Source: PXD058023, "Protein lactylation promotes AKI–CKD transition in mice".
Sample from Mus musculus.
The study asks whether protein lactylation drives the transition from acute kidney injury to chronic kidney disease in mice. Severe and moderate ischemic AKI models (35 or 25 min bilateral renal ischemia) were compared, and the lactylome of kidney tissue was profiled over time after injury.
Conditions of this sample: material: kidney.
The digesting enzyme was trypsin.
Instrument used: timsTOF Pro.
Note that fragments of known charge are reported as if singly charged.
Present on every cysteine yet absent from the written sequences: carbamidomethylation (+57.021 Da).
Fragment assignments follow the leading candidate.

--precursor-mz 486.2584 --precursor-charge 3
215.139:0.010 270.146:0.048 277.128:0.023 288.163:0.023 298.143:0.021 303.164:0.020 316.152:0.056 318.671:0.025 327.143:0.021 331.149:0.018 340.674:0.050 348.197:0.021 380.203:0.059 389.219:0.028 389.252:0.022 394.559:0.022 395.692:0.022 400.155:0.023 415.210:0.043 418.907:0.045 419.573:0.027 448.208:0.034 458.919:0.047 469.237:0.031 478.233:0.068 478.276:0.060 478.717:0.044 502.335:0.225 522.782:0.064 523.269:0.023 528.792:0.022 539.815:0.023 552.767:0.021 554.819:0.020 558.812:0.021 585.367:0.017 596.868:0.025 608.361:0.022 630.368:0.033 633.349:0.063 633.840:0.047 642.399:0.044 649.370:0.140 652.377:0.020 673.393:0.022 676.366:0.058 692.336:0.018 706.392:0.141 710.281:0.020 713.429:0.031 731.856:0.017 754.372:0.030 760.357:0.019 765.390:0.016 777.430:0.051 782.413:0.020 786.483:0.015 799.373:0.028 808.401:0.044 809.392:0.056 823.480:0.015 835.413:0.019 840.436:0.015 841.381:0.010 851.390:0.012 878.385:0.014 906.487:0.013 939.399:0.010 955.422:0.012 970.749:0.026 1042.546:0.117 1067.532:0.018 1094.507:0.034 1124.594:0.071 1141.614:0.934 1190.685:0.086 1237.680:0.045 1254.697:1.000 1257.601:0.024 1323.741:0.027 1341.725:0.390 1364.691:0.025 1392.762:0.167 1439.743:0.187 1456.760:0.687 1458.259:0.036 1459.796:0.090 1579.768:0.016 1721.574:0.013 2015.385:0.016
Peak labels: y2 = 389.25; y3 = 502.34; y4 = 649.37; y5 = 706.39; y6 = 777.43; y6 2+ = 389.22; y8 = 1042.55; y9 = 1141.61; y10 = 1254.70; y10 3+ = 418.91; y11 = 1341.73; b3 = 316.15; b6 2+ = 340.67; b8 = 808.40; b9 = 955.42; y6-CH4SO = 713.43; y9-NH3 = 1124.59; y10-NH3 = 1237.68; b3-H2O = 298.14; b8-H2O 2+ = 395.69; prec = 1456.76; IVHQ internal = 478.28
Candidate: DSIVHQAGM[Oxidation]LK[hydroxyisobutyryl]R
Estimated confidence: 0.90
Lower-ranked matches: none close
Mods: oxidation on M9 and hydroxyisobutyrylation on K11
Molecular formula: C61H105N19O20S
Theoretical neutral mass: 1455.7504 Da
Backbone bonds with an ion: 9 of 11
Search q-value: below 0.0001
From protein: Actin-related protein 2/3 complex subunit 2 (Arpc2, Q9CVB6)
Protein positions: 107-118
Organism: Mus musculus
Measured neutral mass: 1455.753 Da
Order not fixed by the main ion series: H5-Q6, K11-R12